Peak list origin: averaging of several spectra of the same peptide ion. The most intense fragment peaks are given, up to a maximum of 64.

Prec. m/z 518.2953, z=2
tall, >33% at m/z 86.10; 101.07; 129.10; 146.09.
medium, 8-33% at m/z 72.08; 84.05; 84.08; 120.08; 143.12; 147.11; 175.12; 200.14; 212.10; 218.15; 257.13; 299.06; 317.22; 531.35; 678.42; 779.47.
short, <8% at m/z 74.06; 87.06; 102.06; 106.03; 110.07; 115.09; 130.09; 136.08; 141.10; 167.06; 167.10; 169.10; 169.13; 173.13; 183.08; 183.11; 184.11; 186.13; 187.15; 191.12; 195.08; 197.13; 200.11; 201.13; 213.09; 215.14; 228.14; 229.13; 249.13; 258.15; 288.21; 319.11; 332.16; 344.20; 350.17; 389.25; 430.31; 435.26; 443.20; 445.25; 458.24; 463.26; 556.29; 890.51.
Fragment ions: 147.11 [y(1)] | 218.15 [y(2)] | 317.22 [y(3)] | 430.31 [y(4)] | 531.35 [y(5)] | 678.42 [y(6)] | 779.47 [y(7)] | 257.13 [b(2)] | 129.10 [y(1)-H2O] | 130.09 [y(1)-NH3] | 200.14 [y(2)-H2O] | 201.13 [y(2)-NH3] | 890.51 [y(8)-NH3] | 101.07 [a(1)] | 229.13 [a(2)] | 187.15 [internal TL-CO] | 197.13 [internal TL-H2O] | 215.14 [internal TL] | 249.13 [internal TF] | 332.16 [internal TFT-H2O] | 350.17 [internal TFT] | 463.26 [internal TFTL] | 72.08 [imm. V] | 74.06 [imm. T] | 84.05 [imm. Q-NH3] | 84.08 [imm. K-NH3] | 86.10 [imm. L/I] | 120.08 [imm. F]
Shortlist: {"[+57.0215]-AQTFTLVAK": "very strong"}
Molecular formula: C47H78N12O14
Theoretical neutral mass: 1034.5760 Da
Intensity explained: 65%
Bond coverage: 7 of 8
Protein match: Thiol peroxidase (tpx, P0A862)
Protein positions: 25-33

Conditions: The biological source of the sample is Escherichia coli. Fragmented using HCD.